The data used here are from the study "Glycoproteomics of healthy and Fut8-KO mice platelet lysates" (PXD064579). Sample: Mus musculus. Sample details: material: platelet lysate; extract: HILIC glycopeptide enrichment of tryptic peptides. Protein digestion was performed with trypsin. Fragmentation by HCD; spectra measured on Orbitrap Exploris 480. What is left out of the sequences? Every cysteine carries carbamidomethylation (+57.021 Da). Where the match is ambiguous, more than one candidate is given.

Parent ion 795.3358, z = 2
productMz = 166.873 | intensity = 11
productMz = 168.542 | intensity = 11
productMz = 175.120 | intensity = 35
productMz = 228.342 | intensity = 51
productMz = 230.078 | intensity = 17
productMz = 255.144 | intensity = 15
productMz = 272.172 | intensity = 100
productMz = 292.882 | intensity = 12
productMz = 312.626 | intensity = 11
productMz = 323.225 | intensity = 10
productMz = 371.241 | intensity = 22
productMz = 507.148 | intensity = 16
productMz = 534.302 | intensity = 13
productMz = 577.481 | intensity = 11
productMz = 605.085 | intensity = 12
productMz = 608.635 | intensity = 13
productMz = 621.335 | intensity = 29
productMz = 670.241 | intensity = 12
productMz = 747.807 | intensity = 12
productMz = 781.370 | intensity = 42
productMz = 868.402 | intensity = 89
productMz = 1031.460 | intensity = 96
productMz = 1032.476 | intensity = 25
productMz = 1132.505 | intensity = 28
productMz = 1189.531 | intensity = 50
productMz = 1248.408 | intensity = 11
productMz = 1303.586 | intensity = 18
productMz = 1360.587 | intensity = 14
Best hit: DNGNGTYSCSYVPR (very strong, 99%)
Mods: only the fixed ones | Error: -0.4 ppm | Cleavages seen: 12 of 13 | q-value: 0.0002 | Source protein: Filamin-A (Flna, Q8BTM8) | Protein positions: 725-738 | Organism: Mus musculus | Measured neutral mass: 1588.657 Da | Stretches of unproven order: D1-N2
Annotation:
175.120,y1
230.078,b2
255.144,y2-NH3
272.172,y2
371.241,y3
534.302,y4
621.335,y5
781.370,y6
868.402,y7
1031.460,y8
1132.505,y9
1189.531,y10
1303.586,y11
1360.587,y12